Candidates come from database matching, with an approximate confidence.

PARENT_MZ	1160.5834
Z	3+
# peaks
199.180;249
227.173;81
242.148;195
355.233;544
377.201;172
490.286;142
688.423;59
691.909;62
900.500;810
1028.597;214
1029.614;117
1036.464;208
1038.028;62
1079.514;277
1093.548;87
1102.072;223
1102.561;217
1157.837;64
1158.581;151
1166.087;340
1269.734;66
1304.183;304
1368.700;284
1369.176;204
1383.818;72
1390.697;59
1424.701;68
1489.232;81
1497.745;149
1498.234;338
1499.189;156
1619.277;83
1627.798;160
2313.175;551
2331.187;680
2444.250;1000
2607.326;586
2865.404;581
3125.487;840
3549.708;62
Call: ILQMEEEYIQQLC(+119.00)EDIIQLKPDVVITEK
Est. probability: 80%
Also possible: something else 20%
Measured neutral mass: 3478.728 Da
Annotation: [(199.180, "a2"), (227.173, "b2"), (242.148, "internal-LQ"), (355.233, "b3"), (377.201, "y3"), (490.286, "y4"), (688.423, "y6"), (691.909, "y12²⁺"), (900.500, "y8"), (1028.597, "y9"), (1036.464, "b8"), (1038.028, "y17²⁺"), (1093.548, "y18-NH3²⁺"), (1102.072, "y18²⁺"), (1166.087, "y19²⁺"), (1269.734, "y11"), (1304.183, "y21²⁺"), (1368.700, "y22²⁺"), (1424.701, "y23-NH3²⁺"), (1489.232, "y24-NH3²⁺"), (1497.745, "y24²⁺"), (1498.234, "y24²⁺ iso1"), (2313.175, "y19-H2O"), (2331.187, "y19"), (2444.250, "y20"), (2607.326, "y21"), (2865.404, "y23"), (3125.487, "y25")]

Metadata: In terms of species, the sample is from Homo sapiens. HCT116 cells, doxorubicin 1 µM and biotin 50 µM for 24 h, RIPA lysis, streptavidin bead enrichment of biotinylated proteins, on-bead trypsin digestion, label-free LC-MS/MS on Q Exactive (HCD). Proteins were digested with trypsin. Mass spectrometer: Q Exactive. Fragment m/z values are singly charged equivalents where a charge could be assigned, and as recorded otherwise.